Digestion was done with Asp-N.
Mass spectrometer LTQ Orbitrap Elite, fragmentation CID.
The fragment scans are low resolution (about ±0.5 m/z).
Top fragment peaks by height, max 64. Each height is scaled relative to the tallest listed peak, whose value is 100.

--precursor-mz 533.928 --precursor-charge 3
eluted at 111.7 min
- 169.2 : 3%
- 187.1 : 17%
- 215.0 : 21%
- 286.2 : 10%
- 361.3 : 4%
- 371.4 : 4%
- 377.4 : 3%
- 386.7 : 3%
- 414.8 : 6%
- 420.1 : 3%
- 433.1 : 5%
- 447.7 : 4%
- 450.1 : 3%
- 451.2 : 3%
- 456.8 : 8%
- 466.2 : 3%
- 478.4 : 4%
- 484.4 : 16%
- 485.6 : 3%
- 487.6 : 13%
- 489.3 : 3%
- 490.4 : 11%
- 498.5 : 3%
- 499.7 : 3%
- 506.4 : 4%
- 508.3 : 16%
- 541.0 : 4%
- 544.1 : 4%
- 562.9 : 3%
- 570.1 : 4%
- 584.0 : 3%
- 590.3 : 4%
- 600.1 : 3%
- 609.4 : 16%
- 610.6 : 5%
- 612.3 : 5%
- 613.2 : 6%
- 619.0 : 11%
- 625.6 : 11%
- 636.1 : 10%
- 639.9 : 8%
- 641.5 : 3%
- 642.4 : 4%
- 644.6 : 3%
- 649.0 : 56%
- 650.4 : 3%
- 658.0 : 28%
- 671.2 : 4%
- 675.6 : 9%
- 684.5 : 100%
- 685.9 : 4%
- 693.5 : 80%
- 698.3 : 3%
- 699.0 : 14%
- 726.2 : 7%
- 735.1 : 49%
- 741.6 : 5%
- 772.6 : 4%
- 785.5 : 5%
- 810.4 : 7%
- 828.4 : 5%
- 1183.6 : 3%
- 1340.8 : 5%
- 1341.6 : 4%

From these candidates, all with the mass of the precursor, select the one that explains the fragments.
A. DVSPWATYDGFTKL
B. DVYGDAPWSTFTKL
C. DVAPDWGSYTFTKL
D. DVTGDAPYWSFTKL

C, namely DVAPDWGSYTFTKL.

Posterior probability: 99%
Fragment matches: 187.1 is a2; 215.0 is b2; 286.2 is b3; 361.3 is y3; 371.4 is b7^2+; 386.7 is y6^2+; 414.8 is b8^2+; 490.4 is y4-18; 508.3 is y4; 609.4 is y5 or y10^2+; 649.0 is y11-18^2+; 658.0 is y11^2+; 684.5 is b6 or y12-18^2+; 693.5 is y12^2+; 735.1 is b13^2+; 772.6 is y6; 810.4 is b8-18; 828.4 is b8; 1340.8 is b12